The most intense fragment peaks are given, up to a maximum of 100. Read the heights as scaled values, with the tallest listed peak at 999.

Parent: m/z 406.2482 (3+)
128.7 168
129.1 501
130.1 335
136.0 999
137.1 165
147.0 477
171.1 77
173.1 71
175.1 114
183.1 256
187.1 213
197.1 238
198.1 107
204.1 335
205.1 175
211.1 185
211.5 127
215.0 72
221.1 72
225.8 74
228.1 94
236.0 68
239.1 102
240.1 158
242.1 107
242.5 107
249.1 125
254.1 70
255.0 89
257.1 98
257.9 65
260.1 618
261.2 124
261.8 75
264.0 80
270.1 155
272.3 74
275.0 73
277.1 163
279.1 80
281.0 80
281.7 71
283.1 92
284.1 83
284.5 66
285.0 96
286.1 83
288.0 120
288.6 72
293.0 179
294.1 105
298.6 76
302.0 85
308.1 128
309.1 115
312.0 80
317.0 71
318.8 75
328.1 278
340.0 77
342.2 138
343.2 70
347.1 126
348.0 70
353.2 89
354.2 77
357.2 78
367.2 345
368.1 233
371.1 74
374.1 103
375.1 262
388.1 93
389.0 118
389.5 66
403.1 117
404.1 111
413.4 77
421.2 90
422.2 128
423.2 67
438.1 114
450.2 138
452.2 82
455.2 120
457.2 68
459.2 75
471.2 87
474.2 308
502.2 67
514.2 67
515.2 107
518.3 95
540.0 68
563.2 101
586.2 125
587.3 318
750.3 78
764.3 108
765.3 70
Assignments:
  147.0 y1
  260.1 y2
  375.1 y3
  474.2 y4
  587.3 y5
  750.3 y6
  257.1 b2
  242.1 y2-H2O
  357.2 y3-H2O
  457.2 y4-NH3
  239.1 b2-H2O
  240.1 b2-NH3
  450.2 b4-NH3
  129.1 b2(2+) or y1-H2O
  136.0 imm. Y
Suggested sequence: QKPIYLVDLK, 99%
Modifications: none | Chemical formula: C58H97N13O15 | Theoretical neutral mass: 1215.7227 Da | Matched intensity: 31% | Bond coverage: 7 of 9

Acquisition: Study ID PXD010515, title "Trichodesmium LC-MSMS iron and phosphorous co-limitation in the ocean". Source species: Trichodesmium erythraeum IMS101. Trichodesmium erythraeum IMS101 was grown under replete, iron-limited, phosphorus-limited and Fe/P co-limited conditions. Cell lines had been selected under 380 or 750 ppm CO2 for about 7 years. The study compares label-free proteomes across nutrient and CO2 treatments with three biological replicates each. Sample details: strain: IMS101. The peptides come from proteins digested with trypsin. Spectra from Orbitrap Fusion. Fragment masses are of low resolution, good to about 0.5 m/z.